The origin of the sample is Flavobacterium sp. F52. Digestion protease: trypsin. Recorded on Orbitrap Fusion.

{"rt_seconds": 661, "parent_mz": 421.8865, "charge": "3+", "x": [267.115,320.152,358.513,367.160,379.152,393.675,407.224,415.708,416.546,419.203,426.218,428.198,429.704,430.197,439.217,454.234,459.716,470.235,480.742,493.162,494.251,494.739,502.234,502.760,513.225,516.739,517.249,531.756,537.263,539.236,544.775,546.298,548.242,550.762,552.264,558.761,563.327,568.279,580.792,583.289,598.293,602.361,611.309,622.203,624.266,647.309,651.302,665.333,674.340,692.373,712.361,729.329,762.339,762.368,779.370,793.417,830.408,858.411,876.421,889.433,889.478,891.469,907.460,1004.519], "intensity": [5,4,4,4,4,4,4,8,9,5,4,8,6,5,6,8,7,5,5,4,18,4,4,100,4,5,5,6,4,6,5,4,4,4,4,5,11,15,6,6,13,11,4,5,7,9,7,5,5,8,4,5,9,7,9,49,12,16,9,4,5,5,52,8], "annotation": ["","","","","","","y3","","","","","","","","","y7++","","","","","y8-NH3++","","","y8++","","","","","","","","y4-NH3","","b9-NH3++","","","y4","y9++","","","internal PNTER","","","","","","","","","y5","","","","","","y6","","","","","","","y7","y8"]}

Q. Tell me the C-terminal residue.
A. Lysine, symbol K.

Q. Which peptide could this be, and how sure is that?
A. KMPNTERPYK
Certainty: secure, 99%

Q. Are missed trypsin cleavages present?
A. No cut occurred after K1, so the count is 1.

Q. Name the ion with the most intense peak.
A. The ion at m/z 502.760 is y8++, corresponding to the last 8 residues (PNTERPYK), charge 2+.

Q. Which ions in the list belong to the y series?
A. y3, y4, y5, y6, y7, y8 and y9.